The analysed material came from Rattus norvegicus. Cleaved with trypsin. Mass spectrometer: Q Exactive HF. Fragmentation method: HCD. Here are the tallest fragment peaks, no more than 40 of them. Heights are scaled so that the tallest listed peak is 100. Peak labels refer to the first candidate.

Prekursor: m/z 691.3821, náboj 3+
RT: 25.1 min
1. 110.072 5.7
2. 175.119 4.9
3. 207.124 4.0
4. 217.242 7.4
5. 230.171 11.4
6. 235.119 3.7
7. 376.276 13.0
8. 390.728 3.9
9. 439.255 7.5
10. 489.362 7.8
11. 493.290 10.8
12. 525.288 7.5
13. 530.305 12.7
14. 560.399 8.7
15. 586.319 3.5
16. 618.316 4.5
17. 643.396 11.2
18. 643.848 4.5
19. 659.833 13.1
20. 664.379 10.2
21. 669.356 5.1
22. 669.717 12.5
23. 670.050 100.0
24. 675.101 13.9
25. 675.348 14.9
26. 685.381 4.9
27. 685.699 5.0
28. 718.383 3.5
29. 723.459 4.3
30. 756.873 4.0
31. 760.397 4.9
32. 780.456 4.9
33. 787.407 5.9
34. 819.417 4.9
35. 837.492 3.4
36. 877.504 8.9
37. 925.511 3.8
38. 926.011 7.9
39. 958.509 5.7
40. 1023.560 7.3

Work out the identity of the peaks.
[(230.171, "cleaved tag"), (376.276, "y1"), (489.362, "y2"), (525.288, "b5++"), (560.399, "y3"), (618.316, "b7++"), (670.050, "parent-CH4SO+++"), (675.348, "b8++"), (685.381, "parent-H2O+++"), (685.699, "parent-NH3+++"), (723.459, "y4"), (756.873, "b9++"), (837.492, "y5"), (1023.560, "y7")]

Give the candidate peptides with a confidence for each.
{"[+229.1629]-M[+15.9949]K[+229.1629]AEDGENYAIK[+229.1629]": 0.99}

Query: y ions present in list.
y1, y2, y3, y4, y5 and y7.